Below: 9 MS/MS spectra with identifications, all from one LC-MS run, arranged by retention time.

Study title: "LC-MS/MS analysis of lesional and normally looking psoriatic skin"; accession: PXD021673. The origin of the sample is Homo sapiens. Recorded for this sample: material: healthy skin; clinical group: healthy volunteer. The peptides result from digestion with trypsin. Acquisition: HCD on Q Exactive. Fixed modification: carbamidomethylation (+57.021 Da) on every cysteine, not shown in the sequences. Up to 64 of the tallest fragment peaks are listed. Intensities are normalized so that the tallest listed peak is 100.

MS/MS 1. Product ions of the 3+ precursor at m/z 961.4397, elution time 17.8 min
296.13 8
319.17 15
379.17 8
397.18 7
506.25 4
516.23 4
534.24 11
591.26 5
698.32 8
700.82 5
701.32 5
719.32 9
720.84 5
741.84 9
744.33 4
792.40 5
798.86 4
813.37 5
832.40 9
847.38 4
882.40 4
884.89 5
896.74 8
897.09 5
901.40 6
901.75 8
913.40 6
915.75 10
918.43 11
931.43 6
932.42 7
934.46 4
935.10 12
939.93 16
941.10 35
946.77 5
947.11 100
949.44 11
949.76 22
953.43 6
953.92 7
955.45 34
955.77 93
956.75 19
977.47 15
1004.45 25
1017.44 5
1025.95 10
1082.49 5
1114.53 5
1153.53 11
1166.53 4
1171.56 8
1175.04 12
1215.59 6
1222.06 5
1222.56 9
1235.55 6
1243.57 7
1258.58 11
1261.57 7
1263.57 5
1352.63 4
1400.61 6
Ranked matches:
- HGTTHGQIGDTTGHSHSGHGQSTQR[Deamidated]GSR | 85%
Elemental formula: C113H176N46O44 | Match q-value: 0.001
Peaks accounted for: b3 = 296.13, y3 = 319.17, b4-18 = 379.17, b4 = 397.18, a5 = 506.25, b5-18 = 516.23, b5 = 534.24, b6 = 591.26, b14^2+ = 700.82, b14^2+ isotope = 701.32, b7 = 719.32, y14^2+ = 741.84, b15^2+ = 744.33, y7 = 792.40, b8 = 832.40, b17-18^2+ = 847.38, b18^2+ = 884.89, y26^3+ = 896.74, y27^3+ = 915.75, y18^2+ = 939.93, precursor-17^3+ = 955.77, y9 = 977.47, b10 = 1004.45, y20-17^2+ = 1017.44, y20^2+ = 1025.95, y21^2+ = 1082.49, y10 = 1114.53, y23-17^2+ = 1166.53, y11 = 1171.56, y23^2+ = 1175.04, y24^2+ = 1243.57, y12 = 1258.58, b13 = 1263.57

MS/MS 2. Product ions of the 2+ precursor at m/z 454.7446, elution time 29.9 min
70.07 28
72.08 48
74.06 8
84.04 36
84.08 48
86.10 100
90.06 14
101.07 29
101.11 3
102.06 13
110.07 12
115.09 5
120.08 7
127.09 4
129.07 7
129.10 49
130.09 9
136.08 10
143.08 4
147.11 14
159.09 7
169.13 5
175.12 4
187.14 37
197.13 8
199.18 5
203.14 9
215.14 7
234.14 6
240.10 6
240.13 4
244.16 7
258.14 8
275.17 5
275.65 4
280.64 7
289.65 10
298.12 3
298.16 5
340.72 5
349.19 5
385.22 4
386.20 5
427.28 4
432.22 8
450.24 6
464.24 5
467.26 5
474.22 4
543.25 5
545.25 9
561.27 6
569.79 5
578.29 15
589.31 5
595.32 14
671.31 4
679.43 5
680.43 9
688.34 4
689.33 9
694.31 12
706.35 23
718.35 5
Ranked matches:
- KGYTQQLA | 98%
Elemental formula: C40H65N11O13 | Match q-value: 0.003 | Specificity: one end was not made by the enzyme
Peaks accounted for: immonium T = 74.06, immonium Q-17 = 84.04, immonium K-17 = 84.08, immonium L/I = 86.10, y1 = 90.06, immonium Q = 101.07, a1 = 101.11, immonium Y = 136.08, y2 = 203.14, b5-18^2+ = 280.64, b5^2+ = 289.65, b3 = 349.19, b4-18 = 432.22, b4 = 450.24, b5-17 = 561.27, b5 = 578.29, b6-18 = 688.34, b6-17 = 689.33, b6 = 706.35

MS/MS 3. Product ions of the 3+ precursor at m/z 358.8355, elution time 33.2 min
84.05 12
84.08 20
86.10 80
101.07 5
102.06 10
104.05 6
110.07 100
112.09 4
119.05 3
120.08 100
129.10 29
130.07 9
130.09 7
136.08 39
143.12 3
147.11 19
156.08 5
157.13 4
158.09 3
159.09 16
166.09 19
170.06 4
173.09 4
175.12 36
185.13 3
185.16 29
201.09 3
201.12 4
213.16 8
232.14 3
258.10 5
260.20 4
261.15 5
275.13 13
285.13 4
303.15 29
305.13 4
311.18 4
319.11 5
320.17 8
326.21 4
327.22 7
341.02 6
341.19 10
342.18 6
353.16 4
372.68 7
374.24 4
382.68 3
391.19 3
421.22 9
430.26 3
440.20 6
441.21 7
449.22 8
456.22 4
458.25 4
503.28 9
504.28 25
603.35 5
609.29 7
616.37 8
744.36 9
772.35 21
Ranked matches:
- YREWHHF | 90%
Elemental formula: C52H63N15O11 | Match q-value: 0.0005 | Specificity: one end was not made by the enzyme
Peaks accounted for: immonium E-18 = 84.05, immonium E = 102.06, immonium H = 110.07, immonium R-17 = 112.09, immonium F = 120.08, immonium Y = 136.08, immonium W = 159.09, y1 = 166.09, internal-HH = 275.13, y2-18 = 285.13, y2 = 303.15, b2 = 320.17, precursor-17^3+ = 353.16, a3 = 421.22, y3 = 440.20, b3 = 449.22, y6^2+ = 456.22, internal-REWH = 609.29, a5 = 744.36, b5 = 772.35

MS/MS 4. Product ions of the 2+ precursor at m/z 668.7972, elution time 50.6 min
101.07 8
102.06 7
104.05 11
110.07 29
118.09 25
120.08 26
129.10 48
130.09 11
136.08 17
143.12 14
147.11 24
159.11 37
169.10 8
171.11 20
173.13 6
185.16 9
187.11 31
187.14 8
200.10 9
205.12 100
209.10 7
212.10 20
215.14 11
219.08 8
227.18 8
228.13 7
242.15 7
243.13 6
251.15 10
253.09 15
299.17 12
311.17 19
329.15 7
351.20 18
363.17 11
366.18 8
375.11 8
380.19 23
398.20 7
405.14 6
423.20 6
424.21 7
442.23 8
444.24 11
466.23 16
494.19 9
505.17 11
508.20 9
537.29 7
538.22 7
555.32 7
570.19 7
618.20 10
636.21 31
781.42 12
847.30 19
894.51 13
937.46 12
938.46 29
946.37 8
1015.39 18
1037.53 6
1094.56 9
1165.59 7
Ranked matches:
- MSGECAPNVSVSV | 99%
Elemental formula: C53H89N15O21S2 | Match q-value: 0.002 | Specificity: one end was not made by the enzyme
Peaks accounted for: immonium E = 102.06, immonium M = 104.05, y1 = 118.09, y2-18 = 187.11, y2 = 205.12, b2 = 219.08, internal-PNV = 311.17, b4 = 405.14, b6-18 = 618.20, b6 = 636.21, b8 = 847.30, b9 = 946.37, b10-18 = 1015.39

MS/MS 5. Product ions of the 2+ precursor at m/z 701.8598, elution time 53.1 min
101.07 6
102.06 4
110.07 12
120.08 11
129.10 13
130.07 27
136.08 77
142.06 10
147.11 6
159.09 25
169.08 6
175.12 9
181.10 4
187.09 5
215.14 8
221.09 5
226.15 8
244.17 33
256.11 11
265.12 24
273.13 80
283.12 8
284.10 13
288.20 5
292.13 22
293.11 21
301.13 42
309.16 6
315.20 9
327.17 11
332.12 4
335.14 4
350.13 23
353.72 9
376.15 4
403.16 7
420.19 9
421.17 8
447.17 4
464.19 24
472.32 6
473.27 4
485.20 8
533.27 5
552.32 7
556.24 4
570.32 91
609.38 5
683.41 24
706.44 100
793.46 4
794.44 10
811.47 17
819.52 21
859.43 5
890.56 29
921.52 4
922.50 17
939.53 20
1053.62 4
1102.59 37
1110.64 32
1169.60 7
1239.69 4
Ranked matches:
- NWYQQLPGTAPK | 99%
Elemental formula: C65H95N17O18 | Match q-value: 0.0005 | Specificity: one end was not made by the enzyme
Peaks accounted for: immonium Q = 101.07, y1-18 = 129.10, immonium Y = 136.08, y1 = 147.11, immonium W = 159.09, y2-18 = 226.15, y2 = 244.17, a2 = 273.13, b2-18 = 283.12, b2-17 = 284.10, internal-YQ = 292.13, b2 = 301.13, y3 = 315.20, internal-PGTA = 327.17, internal-YQQ = 420.19, b3-17 = 447.17, b3 = 464.19, y5 = 473.27, internal-YQQL = 533.27, y6-18 = 552.32, y6 = 570.32, y7 = 683.41, y8-18 = 793.46, y8-17 = 794.44, y8 = 811.47, y9-18 = 921.52, y9-17 = 922.50, y9 = 939.53, y10 = 1102.59

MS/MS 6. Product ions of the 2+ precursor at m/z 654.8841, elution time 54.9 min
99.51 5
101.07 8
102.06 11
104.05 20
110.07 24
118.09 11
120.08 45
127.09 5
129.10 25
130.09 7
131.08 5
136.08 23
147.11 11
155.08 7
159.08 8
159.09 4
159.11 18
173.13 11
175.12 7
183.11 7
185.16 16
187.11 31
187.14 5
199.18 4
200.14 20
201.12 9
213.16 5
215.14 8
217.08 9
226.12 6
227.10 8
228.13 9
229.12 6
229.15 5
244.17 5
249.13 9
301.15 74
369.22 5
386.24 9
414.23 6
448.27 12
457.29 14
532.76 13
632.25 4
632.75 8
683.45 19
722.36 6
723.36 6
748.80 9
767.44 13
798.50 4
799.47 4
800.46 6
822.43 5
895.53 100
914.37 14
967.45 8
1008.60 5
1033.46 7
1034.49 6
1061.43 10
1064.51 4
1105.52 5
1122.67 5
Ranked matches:
- SVNIPDLLPGRK | 99%
Elemental formula: C58H101N17O17 | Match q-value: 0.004 | Specificity: one end was not made by the enzyme
Peaks accounted for: y1-18 = 129.10, y1-17 = 130.09, y1 = 147.11, a2 = 159.11, b2 = 187.11, b3 = 301.15, a4 = 386.24, b4 = 414.23, y8^2+ = 448.27, y4 = 457.29, y6 = 683.45, y8 = 895.53, y10 = 1122.67

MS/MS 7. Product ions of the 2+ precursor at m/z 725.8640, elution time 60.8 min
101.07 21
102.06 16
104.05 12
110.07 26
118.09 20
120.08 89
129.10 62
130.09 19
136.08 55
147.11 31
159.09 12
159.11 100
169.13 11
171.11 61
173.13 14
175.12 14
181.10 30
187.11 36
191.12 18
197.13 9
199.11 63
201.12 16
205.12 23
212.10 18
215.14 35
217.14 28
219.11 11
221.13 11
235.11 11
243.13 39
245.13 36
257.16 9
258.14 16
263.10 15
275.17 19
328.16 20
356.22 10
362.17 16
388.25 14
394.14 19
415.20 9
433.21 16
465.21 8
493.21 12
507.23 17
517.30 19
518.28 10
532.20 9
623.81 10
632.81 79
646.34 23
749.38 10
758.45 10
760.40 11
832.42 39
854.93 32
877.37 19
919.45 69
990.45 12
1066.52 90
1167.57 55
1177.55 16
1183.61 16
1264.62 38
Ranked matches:
- SVPTFSWEEIQK | 99%
Elemental formula: C67H99N15O21 | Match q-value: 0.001 | Specificity: one end was not made by the enzyme
Peaks accounted for: immonium Q = 101.07, immonium E = 102.06, immonium F = 120.08, y1-18 = 129.10, y1-17 = 130.09, y1 = 147.11, immonium W = 159.09, a2 = 159.11, internal-VP-28 = 169.13, internal-PT-28 = 171.11, internal-PT-18 = 181.10, b2 = 187.11, internal-VP = 197.13, internal-PT = 199.11, internal-EI-28 = 215.14, internal-FS = 235.11, internal-EI = 243.13, y2-18 = 257.16, y2-17 = 258.14, y2 = 275.17, y3 = 388.25, internal-PTFS = 433.21, y4 = 517.30, internal-SWEE = 532.20, y10-18^2+ = 623.81, y10^2+ = 632.81, y5 = 646.34, y6 = 832.42, y7 = 919.45, y8 = 1066.52, y9 = 1167.57, y10 = 1264.62

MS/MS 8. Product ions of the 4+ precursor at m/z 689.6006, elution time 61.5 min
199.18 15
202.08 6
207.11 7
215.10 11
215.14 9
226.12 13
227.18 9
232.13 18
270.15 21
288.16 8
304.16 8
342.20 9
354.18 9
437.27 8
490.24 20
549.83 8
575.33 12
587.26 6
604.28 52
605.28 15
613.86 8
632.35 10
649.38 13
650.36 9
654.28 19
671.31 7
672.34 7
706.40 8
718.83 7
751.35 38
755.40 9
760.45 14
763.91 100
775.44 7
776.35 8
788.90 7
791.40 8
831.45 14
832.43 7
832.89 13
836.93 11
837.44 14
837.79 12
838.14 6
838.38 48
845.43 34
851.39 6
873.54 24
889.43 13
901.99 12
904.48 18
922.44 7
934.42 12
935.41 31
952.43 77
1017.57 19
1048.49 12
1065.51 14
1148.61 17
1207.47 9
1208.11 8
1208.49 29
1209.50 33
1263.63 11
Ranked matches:
- YRAALGKLPQQANDYLNSFNWER with an M+1 precursor | 99%
Elemental formula: C124H184N36O36 | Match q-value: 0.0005
Peaks accounted for: internal-NS = 202.08, internal-PQ = 226.12, y2 = 304.16, internal-PQQ = 354.18, b8^2+ = 437.27, y3 = 490.24, b10^2+ = 549.83, b5 = 575.33, y4-17 = 587.26, y4 = 604.28, b11^2+ = 613.86, b6 = 632.35, b12^2+ = 649.38, internal-PQQAND = 654.28, b13^2+ = 706.40, y5 = 751.35, b14-17^2+ = 755.40, b7 = 760.45, b14^2+ = 763.91, b15-17^2+ = 836.93, b15-17^2+ isotope = 837.44, y6 = 838.38, b15^2+ = 845.43, b8 = 873.54, b16^2+ = 901.99, y7-18 = 934.42, y7-17 = 935.41, y7 = 952.43, y8-17 = 1048.49, y8 = 1065.51

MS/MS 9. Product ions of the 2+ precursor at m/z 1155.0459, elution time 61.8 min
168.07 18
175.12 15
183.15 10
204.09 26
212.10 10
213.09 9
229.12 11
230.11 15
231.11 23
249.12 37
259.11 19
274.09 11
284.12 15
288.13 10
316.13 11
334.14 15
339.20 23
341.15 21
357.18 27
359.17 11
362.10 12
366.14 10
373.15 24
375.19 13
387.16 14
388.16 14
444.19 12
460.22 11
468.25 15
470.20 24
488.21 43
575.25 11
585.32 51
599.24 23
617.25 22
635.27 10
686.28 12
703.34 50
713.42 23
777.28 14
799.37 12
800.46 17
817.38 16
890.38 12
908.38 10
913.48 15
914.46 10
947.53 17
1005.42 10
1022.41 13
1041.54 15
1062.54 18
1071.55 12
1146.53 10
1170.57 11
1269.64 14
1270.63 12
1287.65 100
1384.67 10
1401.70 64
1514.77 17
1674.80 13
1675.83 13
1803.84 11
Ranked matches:
- EFGATECINPQDFSKPIQEV | 99%
Elemental formula: C101H153N25O35S | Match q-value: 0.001 | Specificity: one end was not made by the enzyme
Peaks accounted for: internal-NP = 212.10, y2-18 = 229.12, internal-GAT = 230.11, a2 = 249.12, b2-18 = 259.11, b3-18 = 316.13, b3 = 334.14, internal-PIQ = 339.20, internal-PQD = 341.15, y3-18 = 357.18, y3 = 375.19, b4-18 = 387.16, internal-CIN = 388.16, internal-PIQE = 468.25, b5-18 = 488.21, internal-PQDFS = 575.25, y5 = 585.32, b6-18 = 617.25, b6 = 635.27, internal-PQDFSK = 703.34, y6 = 713.42, b7-18 = 777.28, y7 = 800.46, b8-18 = 890.38, b8 = 908.38, y8 = 947.53, b9 = 1022.41, y9 = 1062.54, precursor-17^2+ = 1146.53, y11-18 = 1269.64, y11-17 = 1270.63, y11 = 1287.65, y12-17 = 1384.67, y12 = 1401.70, y13 = 1514.77, y14 = 1674.80, y15 = 1803.84